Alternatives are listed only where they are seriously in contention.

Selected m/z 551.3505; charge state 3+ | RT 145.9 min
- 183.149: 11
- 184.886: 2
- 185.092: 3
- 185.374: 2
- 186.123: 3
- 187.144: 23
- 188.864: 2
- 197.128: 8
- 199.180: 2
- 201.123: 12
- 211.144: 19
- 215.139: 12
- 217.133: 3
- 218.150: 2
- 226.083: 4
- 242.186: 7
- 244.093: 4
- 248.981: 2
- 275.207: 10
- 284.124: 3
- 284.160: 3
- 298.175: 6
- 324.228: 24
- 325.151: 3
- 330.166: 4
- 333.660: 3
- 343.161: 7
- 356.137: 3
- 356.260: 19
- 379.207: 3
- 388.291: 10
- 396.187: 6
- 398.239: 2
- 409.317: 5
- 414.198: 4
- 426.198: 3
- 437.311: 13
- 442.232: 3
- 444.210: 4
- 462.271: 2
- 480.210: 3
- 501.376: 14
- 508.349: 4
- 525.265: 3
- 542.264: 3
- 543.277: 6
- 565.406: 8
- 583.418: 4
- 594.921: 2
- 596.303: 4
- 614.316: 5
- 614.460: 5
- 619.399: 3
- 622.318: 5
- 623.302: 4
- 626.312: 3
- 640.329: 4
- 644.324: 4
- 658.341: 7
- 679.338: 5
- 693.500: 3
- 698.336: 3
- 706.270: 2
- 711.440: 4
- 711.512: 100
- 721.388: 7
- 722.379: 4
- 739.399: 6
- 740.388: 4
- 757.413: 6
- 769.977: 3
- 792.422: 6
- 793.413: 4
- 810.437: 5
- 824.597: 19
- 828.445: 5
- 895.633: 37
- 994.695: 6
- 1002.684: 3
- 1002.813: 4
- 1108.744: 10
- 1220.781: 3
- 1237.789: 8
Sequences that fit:
1. LTTVENVAIPLILKK 0.99
Modified residues: none
Calculated mass: 1651.0284 Da
Mass error: +0.8 ppm
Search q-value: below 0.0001
Order not fixed by the main ion series: T3-V4
Marked peaks: 711.512 y(6) | 895.633 y(8) | 324.228 int. IPL | 187.144 a(2) | 356.260 y(6)^2 | 211.144 int. IP | 824.597 y(7) | 501.376 y(4) | 437.311 int. IPLI | 215.139 b(2) | 201.123 int. TV | 183.149 int. IP-CO | 388.291 y(3) | 1108.744 y(10) | 275.207 y(2) | 1237.789 y(11) | 565.406 int. PLILK | 197.128 b(2)-H2O | 242.186 int. LK | 343.161 int. VEN | 658.341 b(6) | 994.695 y(9) | 298.175 b(3)-H2O | 757.413 b(7) | 739.399 b(7)-H2O | 810.437 b(8)-H2O | 828.445 b(8) | 614.460 y(5) | 414.198 int. ENVA | 640.329 b(6)-H2O | 330.166 int. TVE | 244.093 int. EN | 444.210 int. TVEN | 226.083 int. EN-H2O | 740.388 b(7)-NH3 | 442.232 int. VENV | 325.151 int. VEN-H2O | 619.399 y(11)^2 | 769.977 y(14)^2 | 398.239 int. NVAI

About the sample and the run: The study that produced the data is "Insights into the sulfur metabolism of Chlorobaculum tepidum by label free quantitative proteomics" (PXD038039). Sample source (organism): Chlorobaculum tepidum TLS. Sample details: material: whole cell lysate; time: 40 hours post incubation. Proteins were subjected to digestion with trypsin. Method used for fragmentation: HCD.